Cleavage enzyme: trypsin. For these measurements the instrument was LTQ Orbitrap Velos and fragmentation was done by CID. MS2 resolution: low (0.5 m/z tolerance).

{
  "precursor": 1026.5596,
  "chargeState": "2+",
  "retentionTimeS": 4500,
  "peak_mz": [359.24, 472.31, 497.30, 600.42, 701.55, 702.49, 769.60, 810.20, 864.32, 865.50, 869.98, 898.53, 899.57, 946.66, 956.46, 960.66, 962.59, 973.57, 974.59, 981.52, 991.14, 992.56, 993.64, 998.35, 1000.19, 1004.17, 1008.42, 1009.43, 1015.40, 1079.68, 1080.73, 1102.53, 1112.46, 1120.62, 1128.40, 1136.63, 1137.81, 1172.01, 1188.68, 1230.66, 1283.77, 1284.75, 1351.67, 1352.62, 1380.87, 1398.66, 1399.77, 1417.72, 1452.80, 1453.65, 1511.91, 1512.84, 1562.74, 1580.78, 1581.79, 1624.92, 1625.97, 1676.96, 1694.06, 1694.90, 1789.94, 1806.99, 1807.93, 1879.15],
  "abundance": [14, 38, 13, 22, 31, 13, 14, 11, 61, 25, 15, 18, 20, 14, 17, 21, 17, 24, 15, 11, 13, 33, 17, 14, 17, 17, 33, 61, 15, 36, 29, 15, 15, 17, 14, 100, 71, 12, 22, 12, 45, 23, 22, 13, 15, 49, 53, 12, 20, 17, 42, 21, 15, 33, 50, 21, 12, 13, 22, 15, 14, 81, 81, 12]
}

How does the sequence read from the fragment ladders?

The precursor is at m/z 1026.5596, its charge is 2+, and its neutral mass is 2051.105 Da.

y series from the C-terminal end, starting value H2O + H+ (19.018):
y(n) 359.24: +340.22 = a stretch of undetermined residues
y(n) 472.31: +113.07 = L/I
y(n) 600.42: +128.11 = K/Q
y(n) 701.55: +101.13 = T
y(n) 992.56: +291.01 = perhaps K/Q + Y (order unknown)
y(n) 1079.68: +87.12 = S
y(n) 1136.63: +56.95 = G
y(n) 1283.77: +147.14 = F
y(n) 1398.66: +114.89 = D
y(n) 1511.91: +113.25 = L/I
y(n) 1624.92: +113.01 = L/I
From the final y ion to the full peptide (MH+): 427.19 = a stretch of undetermined residues

b series (read from the N-terminus; start 1.007, a proton):
b(n) 769.60: +768.59 = a stretch of undetermined residues
b(n) 973.57: +203.97 = perhaps F + G, or G + M(+15.99) (order unknown)
b(n) 1188.68: +215.11 = perhaps K/Q + S, or N + T (order unknown)
b(n) 1351.67: +162.99 = Y
b(n) 1452.80: +101.13 = T
b(n) 1580.78: +127.98 = K/Q
b(n) 1806.99: +226.21 = perhaps E + P, or L/I + L/I (order unknown)
Remaining mass between the last b ion and MH+ - H2O: 227.11 = perhaps A + R, or K/Q + V, or L/I + N (order unknown)

The complement of y 992.56 lies 128.12 from b 1188.68: K/Q
The complement of y 359.24 lies 113.11 from b 1806.99: L/I

These singly charged ions give only part of the sequence: [427.19]LLDFGS(K/Q)YT(K/Q)LL[227.11]. Leu and Ile weigh the same, so both are written L.

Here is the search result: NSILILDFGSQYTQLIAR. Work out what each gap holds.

NSIL weighs 427.243, for the gap of 427.19.
AR weighs 227.138, for the gap of 227.11.
Calculated mass 2051.105 Da; observed 2051.105 Da.

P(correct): 0.99
Interpreted peaks:
mz,ion
1136.63,y10
1806.99,b16
1807.93,b16 M+1
1137.81,y10 M+1
1399.77,y12 M+1
1398.66,y12
1283.77,y11
1511.91,y13
472.31,y4
1079.68,y9
992.56,y8
1580.78,b14
701.55,y6
1080.73,y9 M+1
973.57,b9
1284.75,y11 M+1
1188.68,b11
600.42,y5
1351.67,b12
1624.92,y14
960.66,y17-H2O++
1512.84,y13 M+1
899.57,b8-NH3
1452.80,b13
898.53,b8-H2O
1453.65,b13 M+1
956.46,b9-NH3
993.64,y8 M+1
1562.74,b14-H2O
769.60,b7
359.24,y3
1789.94,b16-NH3
1676.96,b15-NH3
702.49,y6 M+1
1352.62,b12 M+1
1625.97,y14 M+1